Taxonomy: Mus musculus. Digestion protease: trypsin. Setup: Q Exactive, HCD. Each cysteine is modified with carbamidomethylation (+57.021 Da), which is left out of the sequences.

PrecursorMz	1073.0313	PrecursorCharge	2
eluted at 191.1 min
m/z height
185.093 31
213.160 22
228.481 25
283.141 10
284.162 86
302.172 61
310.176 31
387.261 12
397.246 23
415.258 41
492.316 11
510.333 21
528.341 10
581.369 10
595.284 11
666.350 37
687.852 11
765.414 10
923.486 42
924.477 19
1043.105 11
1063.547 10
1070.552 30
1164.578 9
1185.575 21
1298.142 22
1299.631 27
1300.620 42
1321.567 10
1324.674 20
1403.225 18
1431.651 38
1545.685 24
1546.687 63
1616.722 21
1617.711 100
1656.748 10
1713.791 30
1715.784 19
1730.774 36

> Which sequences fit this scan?
TTVLLADMN[Deamidated]DFGTVNEIYK
Confidence: secure, 98%

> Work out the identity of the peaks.
y2	310.176
y5	666.350
y6	765.414
y8	923.486
y9	1070.552
y10	1185.575
y11	1300.620
y12	1431.651
y13	1546.687
y14	1617.711
y15	1730.774
b3	302.172
b4	415.258
b5	528.341
y15-NH3	1713.791
b2-H2O	185.093
b3-H2O	284.162
b4-H2O	397.246
b5-H2O	510.333
b6-H2O	581.369
a4	387.261
internal VL	213.160

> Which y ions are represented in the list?
y2, y5, y6, y8, y9, y10, y11, y12, y13, y14 and y15.

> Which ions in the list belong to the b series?
b3, b4 and b5.

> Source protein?
2-iminobutanoate/2-iminopropanoate deaminase (Rida, P52760), residues 79 to 97.